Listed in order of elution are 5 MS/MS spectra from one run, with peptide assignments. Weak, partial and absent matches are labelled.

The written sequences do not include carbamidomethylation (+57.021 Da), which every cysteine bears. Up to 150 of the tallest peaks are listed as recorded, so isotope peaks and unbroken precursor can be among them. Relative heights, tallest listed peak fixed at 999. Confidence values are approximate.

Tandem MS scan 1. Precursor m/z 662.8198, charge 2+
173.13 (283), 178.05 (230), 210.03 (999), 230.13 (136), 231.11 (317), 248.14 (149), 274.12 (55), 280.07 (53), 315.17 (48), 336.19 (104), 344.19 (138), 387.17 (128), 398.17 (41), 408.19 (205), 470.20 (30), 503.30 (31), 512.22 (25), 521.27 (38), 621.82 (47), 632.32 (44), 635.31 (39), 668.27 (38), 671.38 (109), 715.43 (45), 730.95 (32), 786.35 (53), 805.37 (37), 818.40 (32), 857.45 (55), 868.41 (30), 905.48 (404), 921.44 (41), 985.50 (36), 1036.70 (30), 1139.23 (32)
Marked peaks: 248.14 = a2 | 344.19 = y3-CH4SO | 387.17 = b3-NH3 | 408.19 = y3 | 521.27 = y4 | 635.31 = y5 | 786.35 = b7-H2O | 857.45 = y8-CH4SO | 921.44 = y8
Suggested sequence: QFQTNANINM[Oxidation]K
Match probability: 0.90
Molecular formula: C55H89N17O19S
Protein's organism: Salmo salar

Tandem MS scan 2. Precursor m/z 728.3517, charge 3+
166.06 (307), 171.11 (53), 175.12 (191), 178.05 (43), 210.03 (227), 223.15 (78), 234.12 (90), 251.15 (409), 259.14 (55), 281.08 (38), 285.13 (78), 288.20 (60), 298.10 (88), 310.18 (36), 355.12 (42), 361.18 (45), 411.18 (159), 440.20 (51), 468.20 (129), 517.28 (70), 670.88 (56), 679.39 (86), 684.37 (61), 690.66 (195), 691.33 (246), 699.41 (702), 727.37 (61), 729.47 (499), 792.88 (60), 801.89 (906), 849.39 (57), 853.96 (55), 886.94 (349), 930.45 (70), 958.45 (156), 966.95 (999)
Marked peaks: 171.11 = internal-GI | 175.12 = y1 | 223.15 = a2 | 251.15 = b2 | 259.14 = y4 2+ | 298.10 = internal-HC | 355.12 = internal-HCG | 361.18 = y3 | 411.18 = b3 | 440.20 = a4 | 468.20 = b4 | 517.28 = y4 | 690.66 = y18 3+ | 792.88 = y14-H2O 2+ | 801.89 = y14 2+ | 886.94 = y16 2+ | 958.45 = y17-NH3 2+ | 966.95 = y17 2+
Suggested sequence: IHCGIPNTTVLEESDRGER
Match probability: 0.90
Molecular formula: C89H147N29O33S
Protein's organism: Salmo salar

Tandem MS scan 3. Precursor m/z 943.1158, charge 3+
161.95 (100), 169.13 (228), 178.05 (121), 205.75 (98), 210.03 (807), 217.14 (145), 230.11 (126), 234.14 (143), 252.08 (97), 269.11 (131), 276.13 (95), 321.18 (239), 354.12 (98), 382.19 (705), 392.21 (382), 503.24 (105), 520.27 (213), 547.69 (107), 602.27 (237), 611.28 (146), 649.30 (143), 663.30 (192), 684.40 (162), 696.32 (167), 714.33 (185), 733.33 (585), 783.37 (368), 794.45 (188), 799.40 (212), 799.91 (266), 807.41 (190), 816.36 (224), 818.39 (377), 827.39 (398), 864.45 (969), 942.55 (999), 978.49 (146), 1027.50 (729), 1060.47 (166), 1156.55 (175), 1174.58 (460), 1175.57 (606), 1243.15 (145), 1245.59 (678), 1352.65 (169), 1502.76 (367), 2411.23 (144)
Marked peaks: 217.14 = a2 | 234.14 = y2 | 269.11 = internal-MH | 321.18 = y3 | 382.19 = b3 | 392.21 = y4 | 503.24 = y5-NH3 | 520.27 = y5 | 663.30 = b11 2+ | 733.33 = b13-H2O 2+ | 783.37 = b14-NH3 2+ | 807.41 = y8 | 818.39 = b15-H2O 2+ | 827.39 = b15 2+ | 864.45 = y9 | 1027.50 = y10 | 1060.47 = b9 | 1156.55 = y11-H2O | 1174.58 = y11 | 1175.57 = y11 isotope | 1245.59 = y12 | 1502.76 = y15
Suggested sequence: IMHTEFSVDHQGTVAFYGTSVQASSK
Match probability: 0.90
Molecular formula: C124H187N33O41S
Protein's organism: Salmo salar

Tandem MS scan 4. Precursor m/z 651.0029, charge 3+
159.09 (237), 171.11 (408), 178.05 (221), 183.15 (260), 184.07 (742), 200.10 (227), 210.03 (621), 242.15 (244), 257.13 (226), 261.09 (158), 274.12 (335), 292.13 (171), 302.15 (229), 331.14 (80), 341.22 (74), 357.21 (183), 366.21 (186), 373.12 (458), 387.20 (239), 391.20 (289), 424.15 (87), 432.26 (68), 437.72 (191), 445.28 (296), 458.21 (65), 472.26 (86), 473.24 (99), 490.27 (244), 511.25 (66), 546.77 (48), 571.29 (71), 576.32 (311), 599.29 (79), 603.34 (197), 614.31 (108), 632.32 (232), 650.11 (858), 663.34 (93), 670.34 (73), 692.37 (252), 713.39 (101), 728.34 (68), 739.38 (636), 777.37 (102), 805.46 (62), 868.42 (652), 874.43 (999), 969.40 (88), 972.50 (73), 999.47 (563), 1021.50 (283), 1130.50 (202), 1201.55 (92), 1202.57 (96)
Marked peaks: 274.12 = b2-H2O | 292.13 = b2 | 341.22 = internal-VLQ | 373.12 = internal-PDC | 387.20 = internal-CLL | 391.20 = b3 | 437.72 = y7 2+ | 472.26 = b4-H2O | 473.24 = b4-NH3 | 490.27 = b4 | 511.25 = y8 2+ | 599.29 = internal-PDCLL | 603.34 = b5 | 713.39 = b6-H2O | 777.37 = y6 | 874.43 = y7 | 1021.50 = y8
Suggested sequence: QYVVLQAQFPDCLLEK
Match probability: 0.90
Molecular formula: C89H139N21O26S
Protein's organism: Salmo salar

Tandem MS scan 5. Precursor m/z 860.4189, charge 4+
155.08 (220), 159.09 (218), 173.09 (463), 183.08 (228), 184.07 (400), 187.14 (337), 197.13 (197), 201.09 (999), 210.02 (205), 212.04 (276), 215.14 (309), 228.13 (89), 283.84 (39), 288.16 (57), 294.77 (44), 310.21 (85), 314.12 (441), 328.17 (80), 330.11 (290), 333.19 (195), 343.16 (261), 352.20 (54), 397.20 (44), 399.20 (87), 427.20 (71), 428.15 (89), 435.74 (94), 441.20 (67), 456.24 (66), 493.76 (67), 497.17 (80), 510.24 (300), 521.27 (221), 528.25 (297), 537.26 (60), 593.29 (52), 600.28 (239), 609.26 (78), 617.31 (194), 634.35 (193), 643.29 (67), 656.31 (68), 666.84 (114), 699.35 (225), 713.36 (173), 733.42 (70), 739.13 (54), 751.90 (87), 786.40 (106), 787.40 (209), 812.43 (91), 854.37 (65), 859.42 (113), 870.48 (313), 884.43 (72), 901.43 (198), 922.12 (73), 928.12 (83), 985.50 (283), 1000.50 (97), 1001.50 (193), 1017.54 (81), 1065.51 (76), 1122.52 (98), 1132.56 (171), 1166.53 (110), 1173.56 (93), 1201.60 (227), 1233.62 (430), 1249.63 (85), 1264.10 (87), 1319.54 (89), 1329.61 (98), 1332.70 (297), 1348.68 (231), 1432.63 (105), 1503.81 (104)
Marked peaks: 159.09 = imm W | 173.09 = a2 | 183.08 = b2-H2O | 187.14 = internal-LT-CO | 197.13 = internal-LT-H2O | 201.09 = b2 | 215.14 = internal-LT | 228.13 = internal-LN | 314.12 = b3-H2O | 333.19 = y2 | 343.16 = internal-LND | 427.20 = b4-H2O | 435.74 = y7 2+ | 456.24 = internal-ILND | 521.27 = y4 | 528.25 = b5-H2O | 617.31 = y10 2+ | 634.35 = y5 | 666.84 = y11 2+ | 733.42 = y6 | 751.90 = y13 2+ | 870.48 = y7 | 985.50 = y8 | 1001.50 = b9 | 1132.56 = y9 | 1233.62 = y10 | 1249.63 = b11-H2O | 1332.70 = y11
Suggested sequence: EAMLTILNDLH[Oxidation]EDDYFGIVTFDHVISTWK
Match probability: 0.45
Not ruled out: EAM[Oxidation]LTILNDLHEDDYFGIVTFDHVISTWK, probability 0.40
Protein's organism: Salmo salar

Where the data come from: The sample was prepared from Salmo salar. Sample conditions: material: blood plasma. The proteins had been digested by trypsin. Spectra were acquired on Q Exactive.